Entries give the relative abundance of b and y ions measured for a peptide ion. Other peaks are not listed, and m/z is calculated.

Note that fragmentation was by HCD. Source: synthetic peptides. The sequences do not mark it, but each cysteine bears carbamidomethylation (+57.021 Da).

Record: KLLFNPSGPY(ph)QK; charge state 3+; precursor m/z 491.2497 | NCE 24
m/z 672.275 I 999 "y5"; m/z 428.684 I 599 "y7^2+"
m/z 616.382 I 529 "b5"; m/z 615.254 I 420 "y4"
m/z 336.641 I 230 "y5^2+"; m/z 308.131 I 190 "y4^2+"
m/z 759.307 I 190 "y6"; m/z 502.339 I 110 "b4"
m/z 856.360 I 80 "y7"; m/z 800.466 I 70 "b7"
m/z 308.694 I 50 "b5^2+"; m/z 355.270 I 50 "b3"
m/z 357.221 I 50 "b6^2+"; m/z 400.737 I 50 "b7^2+"
m/z 147.113 I 40 "y1"; m/z 518.201 I 40 "y3"
m/z 485.705 I 30 "y8^2+"; m/z 663.318 I 30 "b11^2+"
m/z 242.186 I 20 "b2"

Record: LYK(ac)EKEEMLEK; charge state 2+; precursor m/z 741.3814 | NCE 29
m/z 603.308 I 999 "y9^2+"; m/z 684.839 I 899 "y10^2+"
m/z 1035.503 I 529 "y8"; m/z 1205.608 I 490 "y9"
m/z 447.260 I 330 "b3"; m/z 906.460 I 330 "y7"
m/z 147.113 I 290 "y1"; m/z 276.155 I 280 "y2"
m/z 1093.523 I 200 "b8"; m/z 1206.608 I 200 "b9"
m/z 778.365 I 190 "y6"; m/z 962.483 I 150 "b7"
m/z 520.280 I 140 "y4"; m/z 603.807 I 130 "b9^2+"
m/z 277.155 I 110 "b2"; m/z 1335.650 I 110 "b10"
m/z 389.239 I 100 "y3"; m/z 649.323 I 100 "y5"
m/z 576.303 I 90 "b4"; m/z 833.440 I 80 "b6"
m/z 547.265 I 20 "b8^2+"; m/z 1368.672 I 20 "y10"

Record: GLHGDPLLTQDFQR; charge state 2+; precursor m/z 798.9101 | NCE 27
m/z 480.220 I 999 "b5"; m/z 308.172 I 669 "b3"
m/z 1117.600 I 619 "y9"; m/z 713.857 I 240 "y12^2+"
m/z 794.379 I 230 "y6"; m/z 450.246 I 220 "y3"
m/z 1289.648 I 180 "y11"; m/z 365.193 I 160 "b4"
m/z 803.441 I 120 "b8"; m/z 907.463 I 100 "y7"
m/z 175.119 I 90 "y1"; m/z 690.357 I 70 "b7"
m/z 693.331 I 70 "y5"; m/z 1232.627 I 70 "y10"
m/z 565.273 I 50 "y4"; m/z 303.178 I 30 "y2"
m/z 1020.547 I 30 "y8"; m/z 1147.574 I 30 "b11"
m/z 577.273 I 20 "b6"; m/z 904.489 I 20 "b9"
m/z 1032.547 I 20 "b10"; m/z 559.304 I 10 "y9^2+"

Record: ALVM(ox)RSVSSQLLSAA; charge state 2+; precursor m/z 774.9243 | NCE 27
m/z 594.824 I 999 "b11^2+"; m/z 538.282 I 739 "b10^2+"
m/z 1075.556 I 350 "b10"; m/z 1188.641 I 310 "b11"
m/z 773.434 I 220 "b7"; m/z 694.882 I 200 "b13^2+"
m/z 651.366 I 190 "b12^2+"; m/z 1301.725 I 180 "b12"
m/z 248.124 I 170 "y3"; m/z 860.466 I 130 "b8"
m/z 361.208 I 110 "y4"; m/z 387.221 I 100 "b7^2+"
m/z 161.092 I 90 "y2"; m/z 947.498 I 80 "b9"
m/z 185.128 I 70 "b2"; m/z 587.333 I 50 "b5"
m/z 284.197 I 40 "b3"; m/z 674.365 I 40 "b6"
m/z 730.401 I 40 "b14^2+"; m/z 474.253 I 30 "b9^2+"
m/z 559.812 I 30 "y11^2+"; m/z 602.351 I 30 "y6"
m/z 430.737 I 20 "b8^2+"; m/z 431.232 I 20 "b4"
m/z 1118.616 I 20 "y11"; m/z 1265.652 I 20 "y12"
m/z 1388.757 I 20 "b13"; m/z 689.383 I 10 "y7"

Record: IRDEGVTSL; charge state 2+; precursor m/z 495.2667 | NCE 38
m/z 571.283 I 999 "b5"; m/z 219.134 I 849 "y2"
m/z 132.102 I 699 "y1"; m/z 670.352 I 579 "b6"
m/z 514.262 I 260 "b4"; m/z 771.400 I 190 "b7"
m/z 385.219 I 170 "b3"; m/z 270.192 I 90 "b2"
m/z 858.432 I 80 "b8"; m/z 386.203 I 70 "b7^2+"
m/z 320.182 I 40 "y3"; m/z 286.145 I 30 "b5^2+"
m/z 876.442 I 10 "y8"

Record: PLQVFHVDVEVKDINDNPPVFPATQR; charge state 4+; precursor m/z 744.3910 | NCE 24
m/z 506.782 I 999 "y9^2+"; m/z 982.000 I 759 "b17^2+"
m/z 915.505 I 649 "y8"; m/z 572.315 I 370 "y5"
m/z 719.383 I 240 "y6"; m/z 655.002 I 180 "b17^3+"
m/z 1012.557 I 170 "y9"; m/z 924.978 I 140 "b16^2+"
m/z 286.661 I 130 "y5^2+"; m/z 616.988 I 120 "b16^3+"
m/z 687.353 I 110 "b18^3+"; m/z 818.452 I 100 "y7"
m/z 360.195 I 80 "y6^2+"; m/z 1128.587 I 80 "b20^2+"
m/z 458.256 I 50 "y8^2+"; m/z 211.144 I 40 "b2"
m/z 867.465 I 40 "b15^2+"; m/z 1263.673 I 40 "b11"
m/z 339.203 I 30 "b3"; m/z 475.262 I 30 "y4"
m/z 582.806 I 30 "b10^2+"; m/z 722.398 I 30 "b6"
m/z 752.727 I 30 "b20^3+"; m/z 922.140 I 30 "y24^3+"
m/z 1035.562 I 30 "b9"; m/z 1164.605 I 30 "b10"
m/z 404.225 I 20 "y3"; m/z 411.237 I 20 "b7^2+"
m/z 468.751 I 20 "b8^2+"; m/z 518.285 I 20 "b9^2+"
m/z 632.340 I 20 "b11^2+"; m/z 719.704 I 20 "b19^3+"
m/z 810.443 I 20 "b14^2+"; m/z 821.467 I 20 "b7"
m/z 1030.526 I 20 "b18^2+"; m/z 1202.121 I 20 "b21^2+"
m/z 175.119 I 10 "y1"; m/z 438.271 I 10 "b4"
m/z 753.901 I 10 "b13^2+"; m/z 879.454 I 10 "y23^3+"
m/z 936.494 I 10 "b8"; m/z 1077.545 I 10 "y19^2+"

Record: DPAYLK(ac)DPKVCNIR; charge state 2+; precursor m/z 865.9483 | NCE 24
m/z 808.435 I 999 "y13^2+"; m/z 886.493 I 619 "y7"
m/z 845.404 I 290 "b7"; m/z 1001.520 I 170 "y8"
m/z 724.390 I 160 "y11^2+"; m/z 1171.625 I 160 "y9"
m/z 730.377 I 150 "b6"; m/z 284.124 I 120 "b3"
m/z 447.187 I 120 "b4"; m/z 759.909 I 110 "y12^2+"
m/z 1284.709 I 110 "y10"; m/z 560.271 I 100 "b5"
m/z 562.277 I 90 "y4"; m/z 642.858 I 90 "y10^2+"
m/z 1447.773 I 40 "y11"; m/z 586.316 I 30 "y9^2+"
m/z 175.119 I 20 "y1"; m/z 661.345 I 20 "y5"

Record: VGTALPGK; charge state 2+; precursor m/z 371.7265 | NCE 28
m/z 301.187 I 999 "y3"; m/z 643.377 I 529 "y7"
m/z 414.271 I 180 "y4"; m/z 586.356 I 170 "y6"
m/z 157.097 I 140 "b2"; m/z 485.308 I 140 "y5"
m/z 204.134 I 60 "y2"; m/z 147.113 I 50 "y1"
m/z 258.145 I 40 "b3"; m/z 293.682 I 30 "y6^2+"

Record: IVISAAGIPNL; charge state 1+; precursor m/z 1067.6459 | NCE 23
m/z 725.456 I 999 "b8"; m/z 612.372 I 869 "b7"
m/z 343.198 I 150 "y3"; m/z 513.303 I 110 "y5"
m/z 555.350 I 70 "b6"; m/z 456.282 I 40 "y4"
m/z 484.313 I 20 "b5"; m/z 655.377 I 20 "y7"
m/z 742.409 I 20 "y8"; m/z 822.508 I 10 "b9"
m/z 855.493 I 10 "y9"

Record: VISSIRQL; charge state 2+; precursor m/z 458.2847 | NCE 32
m/z 703.410 I 999 "y6"; m/z 616.378 I 90 "y5"
m/z 816.494 I 90 "y7"; m/z 213.160 I 80 "b2"
m/z 416.262 I 30 "y3"; m/z 529.346 I 30 "y4"
m/z 132.102 I 20 "y1"

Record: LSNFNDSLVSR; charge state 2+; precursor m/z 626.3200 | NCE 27
m/z 790.405 I 999 "y7"; m/z 937.474 I 549 "y8"
m/z 1051.517 I 509 "y9"; m/z 262.151 I 480 "y2"
m/z 361.219 I 410 "y3"; m/z 676.362 I 400 "y6"
m/z 1138.549 I 380 "y10"; m/z 561.336 I 370 "y5"
m/z 201.123 I 220 "b2"; m/z 315.166 I 180 "b3"
m/z 526.262 I 180 "y9^2+"; m/z 474.303 I 150 "y4"
m/z 569.778 I 110 "y10^2+"; m/z 175.119 I 90 "y1"
m/z 462.235 I 80 "b4"; m/z 469.241 I 50 "y8^2+"
m/z 576.278 I 40 "b5"; m/z 691.305 I 40 "b6"
m/z 778.337 I 40 "b7"

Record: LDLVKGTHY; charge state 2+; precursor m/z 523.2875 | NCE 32
m/z 605.304 I 999 "y5"; m/z 229.118 I 619 "b2"
m/z 704.373 I 529 "y6"; m/z 342.202 I 490 "b3"
m/z 477.209 I 470 "y4"; m/z 466.745 I 410 "y8^2+"
m/z 409.232 I 370 "y7^2+"; m/z 319.140 I 340 "y2"
m/z 817.457 I 300 "y7"; m/z 932.484 I 270 "y8"
m/z 182.081 I 210 "y1"; m/z 432.751 I 110 "b8^2+"
m/z 352.690 I 80 "y6^2+"; m/z 727.435 I 80 "b7"
m/z 864.494 I 80 "b8"; m/z 420.188 I 70 "y3"
m/z 303.156 I 60 "y5^2+"; m/z 441.271 I 50 "b4"
m/z 626.387 I 30 "b6"

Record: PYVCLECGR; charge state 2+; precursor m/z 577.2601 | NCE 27
m/z 893.397 I 999 "y7"; m/z 794.328 I 789 "y6"
m/z 261.123 I 739 "b2"; m/z 1056.460 I 350 "y8"
m/z 360.192 I 240 "b3"; m/z 634.298 I 240 "y5"
m/z 521.214 I 190 "y4"; m/z 520.222 I 90 "b4"
m/z 175.119 I 80 "y1"; m/z 392.171 I 80 "y3"
m/z 447.202 I 50 "y7^2+"; m/z 528.734 I 50 "y8^2+"
m/z 232.140 I 20 "y2"; m/z 633.307 I 20 "b5"